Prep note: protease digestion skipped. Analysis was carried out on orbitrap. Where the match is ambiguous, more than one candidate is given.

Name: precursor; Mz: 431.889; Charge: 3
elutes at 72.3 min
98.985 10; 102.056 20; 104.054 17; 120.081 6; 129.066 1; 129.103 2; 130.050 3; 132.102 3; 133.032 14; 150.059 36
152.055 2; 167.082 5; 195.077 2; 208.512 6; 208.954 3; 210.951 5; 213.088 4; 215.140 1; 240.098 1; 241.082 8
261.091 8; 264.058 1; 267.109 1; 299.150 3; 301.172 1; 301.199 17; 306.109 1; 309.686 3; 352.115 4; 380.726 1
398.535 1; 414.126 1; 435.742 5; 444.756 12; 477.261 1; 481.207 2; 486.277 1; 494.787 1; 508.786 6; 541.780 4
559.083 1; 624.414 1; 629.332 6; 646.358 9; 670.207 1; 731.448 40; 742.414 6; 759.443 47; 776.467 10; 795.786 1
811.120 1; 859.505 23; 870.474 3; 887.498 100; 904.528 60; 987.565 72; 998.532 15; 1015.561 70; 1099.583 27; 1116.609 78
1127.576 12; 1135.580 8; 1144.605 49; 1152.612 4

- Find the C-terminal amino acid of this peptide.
  Methionine [M].

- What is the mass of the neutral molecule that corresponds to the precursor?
  1292.645 Da, from (m/z − 1.00728) × 3.

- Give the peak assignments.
  150.059 = y1 | 646.358 = b4 | 759.443 = b5 | 887.498 = b6 | 1015.561 = b7 | 1144.605 = b8 | 261.091 = y2-H2O | 629.332 = b4-NH3 | 742.414 = b5-NH3 | 870.474 = b6-NH3 | 435.742 = b6-NH3^2 | 998.532 = b7-NH3 | 1127.576 = b8-NH3 | 731.448 = a5 | 859.505 = a6 | 987.565 = a7 | 1116.609 = a8 | 102.056 = imm(E) | 104.054 = imm(M) | 120.081 = imm(F)

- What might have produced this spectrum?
  RRWFIQQEM - 99%

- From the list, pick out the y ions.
  y1.